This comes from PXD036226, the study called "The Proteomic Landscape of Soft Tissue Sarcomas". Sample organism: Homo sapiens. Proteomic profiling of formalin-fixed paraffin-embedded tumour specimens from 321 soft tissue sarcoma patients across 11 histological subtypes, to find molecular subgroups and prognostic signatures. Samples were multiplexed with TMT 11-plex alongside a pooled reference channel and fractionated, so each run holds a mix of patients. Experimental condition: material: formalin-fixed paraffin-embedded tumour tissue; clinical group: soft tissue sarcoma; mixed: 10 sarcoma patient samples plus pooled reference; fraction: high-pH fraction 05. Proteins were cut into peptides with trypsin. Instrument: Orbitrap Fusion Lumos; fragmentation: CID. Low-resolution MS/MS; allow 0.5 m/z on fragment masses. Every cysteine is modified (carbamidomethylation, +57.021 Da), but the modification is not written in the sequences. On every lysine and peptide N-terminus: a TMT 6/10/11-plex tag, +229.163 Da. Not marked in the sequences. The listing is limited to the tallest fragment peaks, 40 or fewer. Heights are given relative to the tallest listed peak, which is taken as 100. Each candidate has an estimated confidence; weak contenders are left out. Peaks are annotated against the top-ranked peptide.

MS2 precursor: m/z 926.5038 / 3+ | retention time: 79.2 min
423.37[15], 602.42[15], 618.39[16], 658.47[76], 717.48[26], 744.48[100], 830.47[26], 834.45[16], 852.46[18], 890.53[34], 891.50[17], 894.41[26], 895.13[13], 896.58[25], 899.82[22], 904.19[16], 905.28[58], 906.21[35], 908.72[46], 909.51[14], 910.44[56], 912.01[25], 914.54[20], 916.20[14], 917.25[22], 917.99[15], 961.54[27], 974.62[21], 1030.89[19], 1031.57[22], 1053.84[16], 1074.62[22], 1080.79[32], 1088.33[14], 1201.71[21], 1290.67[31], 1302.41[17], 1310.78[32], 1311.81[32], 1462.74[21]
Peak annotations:
mz,ion
602.42,y3
423.37,y5^2
1031.57,y7
658.47,y10^2
744.48,y12^2
852.46,y14^2
908.72,y15^2
1030.89,y17^2
1080.79,y18^2
618.39,b4
717.48,b5
830.47,b6
961.54,b7
1074.62,b8
1290.67,b10
1462.74,b12
1201.71,b21^2
974.62,y6 or y16^2
Hits:
* STSIVIMLTDGDANVGESRPEK, confident, 99%
Modified residues: only the fixed ones; Chemical formula: C112[13C]8H203N29[15N]2O41S; Theoretical neutral mass: 2776.4683 Da; Mass error: +7.7 ppm; Matched intensity: 51%; Bond coverage: 11 of 21; Source protein: Inter-alpha-trypsin inhibitor heavy chain H3 (ITIH3, Q06033); Location: 386-407; Protein's organism: Homo sapiens